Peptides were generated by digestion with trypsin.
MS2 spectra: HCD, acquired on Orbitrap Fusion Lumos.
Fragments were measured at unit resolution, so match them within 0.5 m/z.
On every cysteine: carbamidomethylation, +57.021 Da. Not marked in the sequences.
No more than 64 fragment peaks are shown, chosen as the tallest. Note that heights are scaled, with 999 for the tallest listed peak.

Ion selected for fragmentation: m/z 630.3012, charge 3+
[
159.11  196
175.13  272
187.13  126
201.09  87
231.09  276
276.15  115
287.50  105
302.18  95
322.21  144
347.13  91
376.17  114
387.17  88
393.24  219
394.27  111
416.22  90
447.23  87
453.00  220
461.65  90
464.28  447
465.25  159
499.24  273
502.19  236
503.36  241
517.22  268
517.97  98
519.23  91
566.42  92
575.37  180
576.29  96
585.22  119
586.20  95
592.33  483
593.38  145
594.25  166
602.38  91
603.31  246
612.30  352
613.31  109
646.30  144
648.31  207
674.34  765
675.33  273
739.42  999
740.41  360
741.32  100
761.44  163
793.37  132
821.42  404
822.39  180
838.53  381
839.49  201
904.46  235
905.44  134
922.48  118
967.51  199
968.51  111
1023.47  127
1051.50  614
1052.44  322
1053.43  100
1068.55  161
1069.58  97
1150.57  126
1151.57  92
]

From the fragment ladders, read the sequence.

The 3+ precursor at m/z 630.3012 corresponds to a neutral mass of 1887.882 Da.

y series, reading in from the C-terminus, initial value water plus a proton (19.018):
y1 175.13: +156.11 = R
y2 322.21: +147.08 = F
y3 393.24: +71.03 = A
y4 464.28: +71.04 = A
y5 592.33: +128.05 = K/Q
y6 739.42: +147.09 = F
y7 838.53: +99.11 = V
y8 967.51: +128.98 = E
y9 1068.55: +101.04 = T
From the end of the y ladder to the whole peptide (MH+): 820.34 = residues left unassigned

b series, N-terminal end first, starting from the mass of a proton (1.007):
b 387.17: +386.16 = residues left unassigned
b 502.19: +115.02 = D
b 603.31: +101.12 = T
b 674.34: +71.03 = A
b 821.42: +147.08 = F
b 922.48: +101.06 = T
b 1051.50: +129.02 = E
b 1150.57: +99.07 = V

Reading, N- to C-terminus: {386.16}DTAFTEVF(K/Q)AAFR (unresolved stretches are given as masses).

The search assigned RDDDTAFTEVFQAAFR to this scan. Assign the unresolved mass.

RDD accounts for the 386.16 gap (calc. 386.155).
Whole peptide: calculated 1887.875 Da, measured 1887.882.

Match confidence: 0.99
Labelled peaks:
* 175.13 = y1
* 302.18 = b5(2+)
* 322.21 = y2
* 376.17 = y3-17
* 387.17 = b3
* 393.24 = y3
* 447.23 = y4-17
* 461.65 = b8(2+)
* 464.28 = y4
* 465.25 = y4+i
* 502.19 = b4
* 517.22 = b9-18(2+)
* 585.22 = b5-18
* 592.33 = y5
* 593.38 = y5+i
* 603.31 = b5
* 646.30 = a6
* 674.34 = b6
* 675.33 = b6+i
* 739.42 = y6
* 740.41 = y6+i
* 793.37 = a7
* 821.42 = b7
* 822.39 = b7+i
* 838.53 = y7
* 839.49 = y7+i
* 922.48 = b8
* 967.51 = y8
* 968.51 = y8+i
* 1051.50 = b9
* 1052.44 = b9+i
* 1068.55 = y9
* 1069.58 = y9+i
* 1150.57 = b10
* 1151.57 = b10+i